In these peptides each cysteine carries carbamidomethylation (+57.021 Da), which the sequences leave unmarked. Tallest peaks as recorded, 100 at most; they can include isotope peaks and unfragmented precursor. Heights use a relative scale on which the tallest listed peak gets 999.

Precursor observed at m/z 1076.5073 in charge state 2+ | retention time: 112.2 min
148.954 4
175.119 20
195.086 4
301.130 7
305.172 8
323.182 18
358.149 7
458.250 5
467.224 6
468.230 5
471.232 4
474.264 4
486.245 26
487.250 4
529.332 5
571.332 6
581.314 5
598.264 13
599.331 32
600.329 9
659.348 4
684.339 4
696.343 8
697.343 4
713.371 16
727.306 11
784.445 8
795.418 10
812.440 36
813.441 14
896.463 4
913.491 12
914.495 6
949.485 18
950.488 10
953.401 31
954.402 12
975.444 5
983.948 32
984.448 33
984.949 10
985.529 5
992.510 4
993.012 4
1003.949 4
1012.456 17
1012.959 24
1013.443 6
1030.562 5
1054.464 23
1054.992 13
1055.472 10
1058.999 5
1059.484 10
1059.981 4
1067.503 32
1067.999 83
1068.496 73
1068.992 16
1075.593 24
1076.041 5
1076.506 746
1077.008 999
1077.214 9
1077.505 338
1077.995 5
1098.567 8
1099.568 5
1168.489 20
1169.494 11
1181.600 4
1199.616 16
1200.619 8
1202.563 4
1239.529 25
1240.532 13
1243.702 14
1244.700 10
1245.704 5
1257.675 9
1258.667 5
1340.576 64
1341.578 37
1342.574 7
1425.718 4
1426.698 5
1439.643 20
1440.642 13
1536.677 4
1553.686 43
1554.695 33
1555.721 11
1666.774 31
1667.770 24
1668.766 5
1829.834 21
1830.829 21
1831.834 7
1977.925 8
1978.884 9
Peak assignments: y1 at 175.119; internal GH at 195.086; internal HY at 301.130; b3-H2O at 305.172; b3 at 323.182; internal GHY at 358.149; a4 at 458.250; y3 at 467.224; internal GHYL at 471.232; b4 at 486.245; b4 isotope at 487.250; a5 at 571.332; b5-H2O at 581.314; y4 at 598.264; b5 at 599.331; b5 isotope at 600.329; b6-NH3 at 696.343; b6-NH3 isotope at 697.343; b6 at 713.371; y5 at 727.306; a7 at 784.445; b7-NH3 at 795.418; b7 at 812.440; b7 isotope at 813.441; b8-NH3 at 896.463; b8 at 913.491; b8 isotope at 914.495; y7 at 953.401; y7 isotope at 954.402; y16-NH3^2+ at 975.444; y16^2+ at 983.948; y16^2+ isotope at 984.448; y16^2+ 2nd isotope at 984.949; y17-NH3^2+ at 1003.949; y17^2+ at 1012.456; y17^2+ isotope at 1012.959; parent-H2O^2+ at 1067.503; parent-NH3^2+ at 1067.999; parent-NH3^2+ isotope at 1068.496; parent-NH3^2+ 2nd isotope at 1068.992; parent^2+ at 1076.506; parent^2+ isotope at 1077.008; parent^2+ 2nd isotope at 1077.505; b10 at 1098.567; b10 isotope at 1099.568; y9 at 1168.489; y9 isotope at 1169.494; b11-H2O at 1181.600; b11 at 1199.616; b11 isotope at 1200.619; y10 at 1239.529; y10 isotope at 1240.532; y11 at 1340.576; y11 isotope at 1341.578; y11 2nd isotope at 1342.574; b13 at 1425.718; y12 at 1439.643; y12 isotope at 1440.642; y13 at 1553.686; y13 isotope at 1554.695; y14 at 1666.774; y14 isotope at 1667.770; y14 2nd isotope at 1668.766; y15 at 1829.834; y15 isotope at 1830.829; y15 2nd isotope at 1831.834
Best match: KGHYLNVTANTPEEMYER
Estimated confidence: 0.99
Other contenders: nothing close
Chemical formula: C93H142N26O31S | Calculated monoisotopic mass: 2151.0055 Da | Intensity explained: 92% | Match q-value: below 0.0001 | Observed mass: 2151.000 Da | Order taken from the database: P12-E13, Y16-E17

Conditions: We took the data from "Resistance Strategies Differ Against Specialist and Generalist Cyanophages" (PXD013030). Sample details: organism: Synechococcus; treatment: cyanophage infection. Protease: trypsin. Peptides were fragmented with HCD and the spectra were recorded on Q Exactive.